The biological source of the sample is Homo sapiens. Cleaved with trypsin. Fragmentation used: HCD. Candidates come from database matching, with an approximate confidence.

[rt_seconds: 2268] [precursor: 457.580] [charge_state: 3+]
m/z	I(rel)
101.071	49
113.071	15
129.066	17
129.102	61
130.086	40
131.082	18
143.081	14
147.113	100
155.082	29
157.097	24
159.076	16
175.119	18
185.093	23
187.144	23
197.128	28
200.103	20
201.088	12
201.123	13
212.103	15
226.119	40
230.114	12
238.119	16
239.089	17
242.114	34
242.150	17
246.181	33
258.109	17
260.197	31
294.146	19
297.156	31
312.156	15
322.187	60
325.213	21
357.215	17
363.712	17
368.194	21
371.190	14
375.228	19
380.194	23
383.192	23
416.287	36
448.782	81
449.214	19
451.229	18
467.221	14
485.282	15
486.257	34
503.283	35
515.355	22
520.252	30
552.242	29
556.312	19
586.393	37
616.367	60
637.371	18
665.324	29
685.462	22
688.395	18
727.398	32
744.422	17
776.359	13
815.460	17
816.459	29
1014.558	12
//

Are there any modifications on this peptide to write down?
No, none to report.

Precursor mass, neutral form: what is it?
1369.718 Da [(m/z − 1.00728) × 3].

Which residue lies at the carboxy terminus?
K, lysine.

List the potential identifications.
ASTPGAAAQIQEVK - 0.99

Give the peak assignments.
101.071: imm(Q); 129.102: y1-18; 130.086: y1-17; 131.082: a2; 147.113: y1; 159.076: b2; 200.103: int(GAA); 226.119: int(PGA); 242.114: b3-18; 246.181: y2; 297.156: int(PGAA); 357.215: y3-18; 363.712: y6-18^2; 368.194: int(PGAAA); 371.190: int(IQE); 375.228: y3; 467.221: b6-18; 486.257: y4-17; 503.283: y4; 556.312: y11^2; 616.367: y5; 727.398: y6-17; 744.422: y6; 815.460: y7; 1014.558: y10

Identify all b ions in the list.
b2.

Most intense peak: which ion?
The peak at m/z 147.113 is y1: the last residue (K), charge 1+.

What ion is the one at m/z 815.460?
m/z 815.460 is identified as y7, representing the last 7 residues (AQIQEVK), charge 1+.